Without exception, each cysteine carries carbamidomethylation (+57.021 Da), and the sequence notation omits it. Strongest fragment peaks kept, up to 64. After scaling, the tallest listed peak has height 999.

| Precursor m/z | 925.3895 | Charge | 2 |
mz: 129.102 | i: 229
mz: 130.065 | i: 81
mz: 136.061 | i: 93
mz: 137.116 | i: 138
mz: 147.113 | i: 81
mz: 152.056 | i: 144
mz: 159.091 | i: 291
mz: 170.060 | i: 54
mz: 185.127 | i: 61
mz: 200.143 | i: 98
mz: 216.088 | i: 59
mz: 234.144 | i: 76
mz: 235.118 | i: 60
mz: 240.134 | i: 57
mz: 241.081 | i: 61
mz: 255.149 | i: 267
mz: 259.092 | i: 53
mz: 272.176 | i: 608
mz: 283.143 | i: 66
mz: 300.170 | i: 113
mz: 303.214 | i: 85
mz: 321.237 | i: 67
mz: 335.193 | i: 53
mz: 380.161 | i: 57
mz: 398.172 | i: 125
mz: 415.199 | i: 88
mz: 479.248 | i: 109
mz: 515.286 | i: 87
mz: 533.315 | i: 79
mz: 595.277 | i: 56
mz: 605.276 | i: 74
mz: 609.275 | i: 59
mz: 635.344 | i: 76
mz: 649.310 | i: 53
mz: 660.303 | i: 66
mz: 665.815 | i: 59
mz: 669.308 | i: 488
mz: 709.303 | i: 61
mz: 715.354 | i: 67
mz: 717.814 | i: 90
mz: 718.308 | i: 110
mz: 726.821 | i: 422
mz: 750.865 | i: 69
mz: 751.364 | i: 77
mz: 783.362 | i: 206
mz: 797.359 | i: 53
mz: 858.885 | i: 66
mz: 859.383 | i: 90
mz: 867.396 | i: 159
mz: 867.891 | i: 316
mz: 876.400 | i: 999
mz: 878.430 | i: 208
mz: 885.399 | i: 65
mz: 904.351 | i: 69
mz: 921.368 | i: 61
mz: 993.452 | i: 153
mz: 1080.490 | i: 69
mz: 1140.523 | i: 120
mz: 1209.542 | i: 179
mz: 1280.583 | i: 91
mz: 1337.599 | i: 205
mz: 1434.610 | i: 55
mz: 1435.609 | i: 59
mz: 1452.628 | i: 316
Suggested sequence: WLDGAS(ph)FDNERGSTSK
Match confidence: firm
Mods: phosphorylation on S6
Chemical formula: C75H113N22O31P
Calculated monoisotopic mass: 1848.7680 Da
Error: -1.9 ppm
Precursor neutral mass: 1848.764 Da
Peak labels: 129.102 y1-H2O, 147.113 y1, 159.091 imm(W), 234.144 y2, 272.176 a2, 300.170 b2, 335.193 y3, 415.199 b3, 479.248 y5, 605.276 y11-H3PO4²⁺, 635.344 y6, 669.308 y13-H3PO4²⁺, 709.303 b13-H3PO4²⁺, 718.308 y13²⁺, 726.821 y14-H3PO4²⁺, 783.362 y15-H3PO4²⁺, 876.400 p-H3PO4²⁺, 878.430 y8, 993.452 y9, 1140.523 y10, 1209.542 y11-H3PO4, 1280.583 y12-H3PO4, 1337.599 y13-H3PO4, 1435.609 y13, 1452.628 y14-H3PO4

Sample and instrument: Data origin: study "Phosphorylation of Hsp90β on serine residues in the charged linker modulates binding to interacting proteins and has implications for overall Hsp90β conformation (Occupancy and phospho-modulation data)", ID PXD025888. Sample from Homo sapiens. Instrument: Orbitrap Fusion.